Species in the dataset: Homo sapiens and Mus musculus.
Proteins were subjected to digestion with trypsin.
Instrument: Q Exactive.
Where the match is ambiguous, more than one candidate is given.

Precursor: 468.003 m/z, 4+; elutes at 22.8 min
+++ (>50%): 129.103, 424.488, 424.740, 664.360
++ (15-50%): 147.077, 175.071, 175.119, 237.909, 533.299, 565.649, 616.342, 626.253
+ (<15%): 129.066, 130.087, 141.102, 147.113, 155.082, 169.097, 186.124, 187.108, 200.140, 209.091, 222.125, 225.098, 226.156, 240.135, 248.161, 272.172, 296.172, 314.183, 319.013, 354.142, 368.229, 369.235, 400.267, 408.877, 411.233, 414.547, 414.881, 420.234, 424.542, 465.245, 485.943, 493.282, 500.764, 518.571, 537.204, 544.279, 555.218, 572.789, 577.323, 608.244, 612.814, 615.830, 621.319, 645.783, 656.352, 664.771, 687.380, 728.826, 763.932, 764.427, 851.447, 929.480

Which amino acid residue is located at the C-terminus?
Arginine, R.

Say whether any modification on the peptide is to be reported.
No, there is none to report.

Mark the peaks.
[(147.077, "a2"), (175.071, "b2"), (175.119, "y1"), (240.135, "int PAA"), (314.183, "y6-18^2"), (368.229, "int PAAK"), (424.488, "y17^4"), (424.740, "y17^4+i"), (485.943, "y14^3"), (493.282, "y9^2"), (533.299, "y16^3"), (565.649, "y17^3"), (612.814, "b13^2"), (615.830, "y12^2"), (664.360, "y13^2"), (763.932, "y15^2"), (764.427, "y15^2+i")]

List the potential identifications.
SSPAAKPGSTPSRPSSAKR
Conf.: 99%
Another precursor seems to contribute: SHESNAPGSAGGQASEKPR (4+, m/z 467.47): b2 225.098, y2 272.172, b3 354.142, y3 400.267, b5 555.218, y5 616.342, b6 626.253, y6 687.380, y9 929.480